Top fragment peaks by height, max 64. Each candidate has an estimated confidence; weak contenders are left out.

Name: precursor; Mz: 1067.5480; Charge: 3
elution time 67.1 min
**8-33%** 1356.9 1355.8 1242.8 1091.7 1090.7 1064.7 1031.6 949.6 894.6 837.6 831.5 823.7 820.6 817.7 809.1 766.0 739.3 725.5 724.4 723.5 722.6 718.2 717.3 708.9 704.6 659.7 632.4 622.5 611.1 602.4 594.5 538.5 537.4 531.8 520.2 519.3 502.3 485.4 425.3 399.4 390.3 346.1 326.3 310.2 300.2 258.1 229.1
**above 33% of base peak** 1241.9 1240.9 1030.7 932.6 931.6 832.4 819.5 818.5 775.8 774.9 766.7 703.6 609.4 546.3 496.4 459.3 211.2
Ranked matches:
1. KQEVHTNGPVLDDDILADPLVIDAIENEK (50%)
2. KQEVHTNGPVLDDDIIADPLVIDAIENEK (50%)
Precursor neutral mass: 3199.622 Da
Annotation for the first candidate: 1240.9 is y11; 818.5 is y7; 1241.9 is y11 isotope; 931.6 is y8; 703.6 is y6; 496.4 is b9++; 774.9 is b14++; 819.5 is y7 isotope; 932.6 is y8 isotope; 1030.7 is y9; 622.5 is b5; 837.6 is b7; 519.3 is y4; 485.4 is b4; 704.6 is y6 isotope; 831.5 is b15++; 1355.8 is y12; 632.4 is y5; 723.5 is b6; 1356.9 is y12 isotope; 1031.6 is y9 isotope; 1090.7 is b10; 766.0 is b14-H2O++; 390.3 is y3; 602.4 is b11++; 1091.7 is b10 isotope; 894.6 is b8; 594.5 is a5

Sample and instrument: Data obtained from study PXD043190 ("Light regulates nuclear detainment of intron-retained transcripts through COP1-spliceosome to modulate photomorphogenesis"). The sample is from Arabidopsis thaliana. The protein sample was treated with trypsin for digestion. Data were collected with HCD fragmentation on Orbitrap Fusion. Expect fragment mass errors of up to 0.5 m/z.